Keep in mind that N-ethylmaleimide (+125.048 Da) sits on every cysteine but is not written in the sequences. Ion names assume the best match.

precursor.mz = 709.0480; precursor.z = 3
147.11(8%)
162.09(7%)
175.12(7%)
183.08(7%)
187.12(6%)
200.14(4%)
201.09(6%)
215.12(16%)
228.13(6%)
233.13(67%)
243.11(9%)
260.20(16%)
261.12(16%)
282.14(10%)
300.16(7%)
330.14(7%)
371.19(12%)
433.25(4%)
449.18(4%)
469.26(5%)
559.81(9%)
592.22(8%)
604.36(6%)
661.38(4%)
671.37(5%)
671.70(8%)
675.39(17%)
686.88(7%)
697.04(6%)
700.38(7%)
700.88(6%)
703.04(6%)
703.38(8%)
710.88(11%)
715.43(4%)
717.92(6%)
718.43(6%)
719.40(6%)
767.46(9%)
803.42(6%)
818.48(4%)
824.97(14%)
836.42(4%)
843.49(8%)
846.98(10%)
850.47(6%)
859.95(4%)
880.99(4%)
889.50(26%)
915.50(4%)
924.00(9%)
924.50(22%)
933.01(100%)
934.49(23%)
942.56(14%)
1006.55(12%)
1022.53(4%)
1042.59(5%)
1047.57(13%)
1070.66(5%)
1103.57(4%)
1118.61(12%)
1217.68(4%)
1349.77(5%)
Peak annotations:
147.11	y1 +K
260.20	y2 +L
843.49	y7
942.56	y8 +V
1070.66	y9 +K
604.36	y10++ +H
661.38	y11++ +N
717.92	y12++ +L
767.46	y13++ +V
824.97	y14++ +D
889.50	y15++ +E
933.01	y16++ +S
1006.55	y17++ +F
671.37	y17+++
261.12	b2 +[Acetyl]-AF
592.22	b5 +SED
924.00	y16-H2O++
924.50	y16-NH3++
243.11	b2-H2O
330.14	b3-H2O
859.95	b15-H2O++
233.13	a2
703.04	precursor-H2O+++
703.38	precursor-NH3+++
200.14	LN-CO internal
228.13	LN internal
671.70	y17+++ isotope
718.43	y12++ isotope
Plausible peptides:
#1 [Acetyl]-AFSEDVLNHKVQLNVELK (prob. 80%)
Precursor neutral mass: 2124.122 Da

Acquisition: The material is from Drosophila melanogaster. Conditions of this sample: strain: S2R+; material: cells; genotype: control knockdown (lacZ dsRNA). Proteolysis was carried out with trypsin. Measured on Q Exactive Plus (HCD).